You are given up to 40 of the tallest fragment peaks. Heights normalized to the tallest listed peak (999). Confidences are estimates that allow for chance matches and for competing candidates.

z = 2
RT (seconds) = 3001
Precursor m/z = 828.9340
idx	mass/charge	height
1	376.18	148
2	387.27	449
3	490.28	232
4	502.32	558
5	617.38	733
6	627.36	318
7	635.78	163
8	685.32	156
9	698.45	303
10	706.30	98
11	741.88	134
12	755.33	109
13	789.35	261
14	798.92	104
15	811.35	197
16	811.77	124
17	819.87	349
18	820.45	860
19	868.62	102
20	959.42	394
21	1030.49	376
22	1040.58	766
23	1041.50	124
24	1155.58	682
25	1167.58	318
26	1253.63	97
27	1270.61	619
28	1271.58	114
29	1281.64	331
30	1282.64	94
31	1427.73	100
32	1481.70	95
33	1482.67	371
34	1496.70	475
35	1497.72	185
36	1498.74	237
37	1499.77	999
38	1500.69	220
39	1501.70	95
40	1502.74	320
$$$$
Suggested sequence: (tmtpro)-ANHAGLGDDDVLR
Probability correct: 99%
Modifications: a TMTpro tag on the N-terminus
Theoretical neutral mass: 1655.8552 Da
Mass error: -1.0 ppm
Explained intensity: 67%
Neutral mass: 1655.853 Da
Peak labels:
| m/z | ion |
|---|---|
| 376.18 | b1 |
| 387.27 | y3 |
| 490.28 | b2 |
| 502.32 | y4 |
| 617.38 | y5 |
| 627.36 | b3 |
| 635.78 | b10²⁺ |
| 685.32 | b11²⁺ |
| 698.45 | b4 |
| 741.88 | b12²⁺ |
| 755.33 | b5 |
| 789.35 | y7 |
| 819.87 | precursor-H2O²⁺ |
| 868.62 | b6 |
| 959.42 | y9 |
| 1030.49 | y10 |
| 1040.58 | b8 |
| 1041.50 | b8 13C |
| 1155.58 | b9 |
| 1167.58 | y11 |
| 1253.63 | b10-NH3 |
| 1270.61 | b10 |
| 1271.58 | b10 13C |
| 1281.64 | y12 |
| 1282.64 | y12 13C |
| 1482.67 | b12 |

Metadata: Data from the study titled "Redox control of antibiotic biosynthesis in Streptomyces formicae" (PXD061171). The sample was taken from Streptomyces formicae. Sample details: material: whole-cell biomass; medium: SFM agar; time: 5 days growth. Digestion enzyme: trypsin. Precursors were fragmented using CID; instrument: Orbitrap Eclipse. Expect fragment mass errors of up to 0.5 m/z.